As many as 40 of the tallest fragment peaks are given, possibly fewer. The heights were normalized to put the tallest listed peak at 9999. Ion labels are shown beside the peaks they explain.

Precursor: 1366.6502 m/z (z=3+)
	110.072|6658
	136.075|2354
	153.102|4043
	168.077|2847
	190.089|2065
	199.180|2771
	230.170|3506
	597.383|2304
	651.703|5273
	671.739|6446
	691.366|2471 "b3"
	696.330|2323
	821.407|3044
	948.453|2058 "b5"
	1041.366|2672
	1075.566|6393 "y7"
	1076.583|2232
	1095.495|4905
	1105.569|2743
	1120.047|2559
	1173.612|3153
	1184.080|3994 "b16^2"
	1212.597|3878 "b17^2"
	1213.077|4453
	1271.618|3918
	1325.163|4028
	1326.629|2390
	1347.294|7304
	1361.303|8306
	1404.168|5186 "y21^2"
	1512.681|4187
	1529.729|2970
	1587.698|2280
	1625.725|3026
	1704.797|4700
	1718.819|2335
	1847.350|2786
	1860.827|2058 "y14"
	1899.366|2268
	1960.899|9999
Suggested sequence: (tmtpro)-QEEEQDLDGEK(tmtpro)GPSSEGPEEEDGEGFSFK(tmtpro) 90%
Modifications: a TMTpro tag on the N-terminus, a TMTpro tag on K11 and a TMTpro tag on K29
Elemental formula: C156[13C]21H268N36[15N]6O68
Monoisotopic mass: 4096.9331 Da
Precursor error: -1.0 ppm
Intensity explained: 17%
Species: Homo sapiens
Neutral mass: 4096.929 Da
Order taken from the database: Q1-E3, E4-Q5, D6-D8, G9-S15, P18-D22, G23-K29

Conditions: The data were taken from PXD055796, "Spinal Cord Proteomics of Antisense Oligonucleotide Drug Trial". Origin (species): Homo sapiens. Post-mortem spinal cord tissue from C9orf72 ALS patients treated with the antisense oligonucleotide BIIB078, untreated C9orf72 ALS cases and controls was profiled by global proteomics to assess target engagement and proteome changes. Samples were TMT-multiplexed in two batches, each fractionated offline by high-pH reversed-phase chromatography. The sample: run type: fraction series; material: spinal cord tissue; extract: high-pH reversed-phase peptide fraction; fraction: 28. Enzymatic digestion was performed using trypsin. Which instrument and fragmentation? Orbitrap Astral and HCD.